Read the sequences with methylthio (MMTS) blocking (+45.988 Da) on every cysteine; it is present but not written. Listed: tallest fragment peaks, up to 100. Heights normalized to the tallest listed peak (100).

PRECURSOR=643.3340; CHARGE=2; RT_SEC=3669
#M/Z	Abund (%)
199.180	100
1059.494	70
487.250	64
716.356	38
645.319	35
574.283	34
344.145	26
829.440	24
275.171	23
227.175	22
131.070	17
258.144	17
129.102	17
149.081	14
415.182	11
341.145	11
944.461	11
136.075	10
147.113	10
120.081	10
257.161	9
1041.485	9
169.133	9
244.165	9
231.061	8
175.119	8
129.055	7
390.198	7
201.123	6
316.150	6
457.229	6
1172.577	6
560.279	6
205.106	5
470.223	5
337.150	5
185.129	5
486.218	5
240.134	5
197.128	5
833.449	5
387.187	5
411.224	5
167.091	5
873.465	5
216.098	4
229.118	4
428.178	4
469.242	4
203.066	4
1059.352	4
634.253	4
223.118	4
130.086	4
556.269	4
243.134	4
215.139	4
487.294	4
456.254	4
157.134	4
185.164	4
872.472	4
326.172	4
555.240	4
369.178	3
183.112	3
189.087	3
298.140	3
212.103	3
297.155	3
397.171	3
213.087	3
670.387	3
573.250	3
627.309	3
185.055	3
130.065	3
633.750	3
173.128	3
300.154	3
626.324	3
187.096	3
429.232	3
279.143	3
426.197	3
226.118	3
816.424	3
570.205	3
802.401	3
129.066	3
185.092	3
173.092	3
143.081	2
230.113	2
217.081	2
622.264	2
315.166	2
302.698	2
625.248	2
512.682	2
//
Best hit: LLN[Deamidated]DLAASPDQK [0.99]
Molecular formula: C55H92N14O21; Theoretical neutral mass: 1284.6561 Da; Protein: SH3 domain-containing protein (AXG93_909s1190, A0A176VEG8); Location: 85-96; Species: Marchantia polymorpha; Precursor neutral mass: 1284.653 Da; Order taken from the database: none
Annotated peaks:
- 129.102: y1-18
- 130.086: y1-17
- 143.081: internal-AA
- 147.113: y1
- 157.134: internal-LA-28
- 185.092: internal-SP
- 185.129: internal-LA
- 199.180: a2
- 201.123: internal-LN[Deamidated]-28
- 203.066: internal-N[Deamidated]D-28
- 212.103: internal-AAS-18
- 213.087: internal-PD
- 227.175: b2
- 229.118: internal-LN[Deamidated]
- 230.113: internal-AAS
- 231.061: internal-N[Deamidated]D
- 257.161: y2-18
- 258.144: y2-17
- 275.171: y2
- 300.154: internal-DLA
- 341.145: internal-PDQ
- 344.145: internal-LN[Deamidated]D
- 390.198: y3
- 415.182: internal-N[Deamidated]DLA
- 428.178: internal-SPDQ
- 429.232: a4
- 457.229: b4
- 469.242: y4-18
- 470.223: y4-17
- 487.250: y4
- 556.269: y5-18
- 574.283: y5
- 627.309: y6-18
- 645.319: y6
- 716.356: y7
- 829.440: y8
- 944.461: y9
- 1041.485: y10-18
- 1059.494: y10
- 1172.577: y11

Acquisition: The biological material was derived from Marchantia polymorpha. The digest was prepared with trypsin. Data were collected with HCD fragmentation on Orbitrap Exploris 480.